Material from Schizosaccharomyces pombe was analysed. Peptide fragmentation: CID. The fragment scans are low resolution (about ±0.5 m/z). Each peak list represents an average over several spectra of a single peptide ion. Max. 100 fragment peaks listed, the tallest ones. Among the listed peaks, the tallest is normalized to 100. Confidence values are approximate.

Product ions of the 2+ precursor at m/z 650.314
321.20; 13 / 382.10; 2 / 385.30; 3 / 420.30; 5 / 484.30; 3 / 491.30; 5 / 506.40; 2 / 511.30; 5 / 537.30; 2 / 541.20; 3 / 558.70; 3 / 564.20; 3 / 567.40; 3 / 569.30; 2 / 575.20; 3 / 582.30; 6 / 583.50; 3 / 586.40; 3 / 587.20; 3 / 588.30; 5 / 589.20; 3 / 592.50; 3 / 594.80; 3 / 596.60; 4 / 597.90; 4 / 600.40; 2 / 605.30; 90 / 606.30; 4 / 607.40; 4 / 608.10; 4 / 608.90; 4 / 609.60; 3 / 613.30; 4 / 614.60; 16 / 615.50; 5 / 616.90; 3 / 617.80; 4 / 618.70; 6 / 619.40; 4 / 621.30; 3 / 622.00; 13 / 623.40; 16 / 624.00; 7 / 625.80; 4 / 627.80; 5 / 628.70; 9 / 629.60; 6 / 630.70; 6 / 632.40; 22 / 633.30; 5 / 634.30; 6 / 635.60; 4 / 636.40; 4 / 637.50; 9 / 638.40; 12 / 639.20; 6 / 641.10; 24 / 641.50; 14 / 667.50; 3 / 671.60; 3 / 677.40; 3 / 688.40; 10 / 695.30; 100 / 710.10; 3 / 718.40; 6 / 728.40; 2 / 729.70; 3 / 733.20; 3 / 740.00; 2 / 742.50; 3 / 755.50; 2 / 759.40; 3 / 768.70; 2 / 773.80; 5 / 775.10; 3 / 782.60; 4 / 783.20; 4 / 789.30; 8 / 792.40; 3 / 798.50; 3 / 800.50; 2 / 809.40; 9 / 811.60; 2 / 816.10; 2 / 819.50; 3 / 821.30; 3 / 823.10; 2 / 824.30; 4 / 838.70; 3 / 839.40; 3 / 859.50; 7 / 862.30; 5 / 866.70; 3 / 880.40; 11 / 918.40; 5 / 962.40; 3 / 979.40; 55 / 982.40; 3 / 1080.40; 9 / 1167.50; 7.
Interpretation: YFAEAINAVTSN
Probability: 99%
Other contenders: none
Mods: none
Formula: C58H86N14O20
Calculated monoisotopic mass: 1298.6143 Da
Bond coverage: 9 of 11
Protein match: Aspartate aminotransferase, mitochondrial (SPBC725.01, O94320)
Residues: 426-437
Organism: Schizosaccharomyces pombe
Order taken from the database: Y1-A3
Marked peaks: y3 321.20 | b3 382.10 | y5 491.30 | b5-H2O 564.20 | b5 582.30 | y6 605.30 | y6 iso1 606.30 | p-H2O++ 641.10 | b6-H2O 677.40 | b6 695.30 | y7 718.40 | y8 789.30 | b7-NH3 792.40 | b7 809.40 | b8 880.40 | y9 918.40 | b9-NH3 962.40 | b9 979.40 | b10 1080.40 | b11 1167.50